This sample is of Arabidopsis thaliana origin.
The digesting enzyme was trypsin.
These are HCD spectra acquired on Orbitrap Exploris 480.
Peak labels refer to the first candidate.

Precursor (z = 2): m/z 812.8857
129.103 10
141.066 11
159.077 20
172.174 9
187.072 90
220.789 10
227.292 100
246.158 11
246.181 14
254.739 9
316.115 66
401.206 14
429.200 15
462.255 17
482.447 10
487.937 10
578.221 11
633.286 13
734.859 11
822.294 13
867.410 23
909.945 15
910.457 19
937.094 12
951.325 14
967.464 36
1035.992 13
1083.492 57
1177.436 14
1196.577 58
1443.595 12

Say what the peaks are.
187.072 → b_2
316.115 → b_3
1196.577 → y_10
1083.492 → y_9
867.410 → y_7
159.077 → a_2
462.255 → y_4
429.200 → b_4
401.206 → a_4
246.181 → y_2
129.103 → y_1-H2O

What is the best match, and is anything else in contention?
{"GEEILDTFEESEVK": "99%"}

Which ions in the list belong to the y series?
y2, y4, y7, y9 and y10.